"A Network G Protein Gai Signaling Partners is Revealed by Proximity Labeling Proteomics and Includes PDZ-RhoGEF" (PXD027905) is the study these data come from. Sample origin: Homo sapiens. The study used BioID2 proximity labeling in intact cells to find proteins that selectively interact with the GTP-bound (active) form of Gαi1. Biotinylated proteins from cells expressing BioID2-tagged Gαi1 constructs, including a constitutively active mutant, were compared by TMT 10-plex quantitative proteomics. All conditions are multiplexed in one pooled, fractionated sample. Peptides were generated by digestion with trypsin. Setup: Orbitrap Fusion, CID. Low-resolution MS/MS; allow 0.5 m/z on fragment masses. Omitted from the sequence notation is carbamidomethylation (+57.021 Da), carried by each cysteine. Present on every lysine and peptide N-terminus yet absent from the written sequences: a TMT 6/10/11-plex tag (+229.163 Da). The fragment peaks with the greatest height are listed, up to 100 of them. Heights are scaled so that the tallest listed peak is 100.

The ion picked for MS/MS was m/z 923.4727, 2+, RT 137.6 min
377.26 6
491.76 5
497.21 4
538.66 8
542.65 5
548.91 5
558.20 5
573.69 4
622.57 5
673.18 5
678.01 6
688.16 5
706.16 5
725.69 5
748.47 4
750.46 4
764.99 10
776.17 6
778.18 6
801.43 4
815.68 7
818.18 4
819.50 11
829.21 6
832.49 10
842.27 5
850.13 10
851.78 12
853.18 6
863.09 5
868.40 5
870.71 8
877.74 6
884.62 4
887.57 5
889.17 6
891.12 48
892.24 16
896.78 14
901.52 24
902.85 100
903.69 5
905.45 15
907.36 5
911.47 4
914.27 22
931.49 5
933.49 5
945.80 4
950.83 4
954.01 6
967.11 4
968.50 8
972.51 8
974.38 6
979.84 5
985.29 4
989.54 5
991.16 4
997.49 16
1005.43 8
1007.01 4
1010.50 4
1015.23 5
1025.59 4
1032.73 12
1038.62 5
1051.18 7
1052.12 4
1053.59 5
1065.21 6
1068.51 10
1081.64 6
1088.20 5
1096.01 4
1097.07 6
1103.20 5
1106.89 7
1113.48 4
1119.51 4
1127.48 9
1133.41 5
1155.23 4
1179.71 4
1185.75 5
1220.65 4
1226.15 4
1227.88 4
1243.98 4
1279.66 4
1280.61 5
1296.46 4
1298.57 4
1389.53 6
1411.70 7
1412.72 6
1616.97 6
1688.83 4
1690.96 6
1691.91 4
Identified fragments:
  748.47 y6+
  1053.59 y9+
  377.26 b1+
  850.13 b8+
  997.49 b9+
  1411.70 b13+
  832.49 y7-NH3+ or b8-H2O+
  914.27 parent-H2O++
Proposed sequence: FGGGTGSGFTSLLMER
How sure: 85%
Runners-up: other, probability 15%
PTMs: only the fixed ones; Chemical formula: C78[13C]4H129N20[15N]O25S; Calculated mass: 1844.9294 Da; Matched intensity: 10%; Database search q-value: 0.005; Precursor neutral mass: 1844.931 Da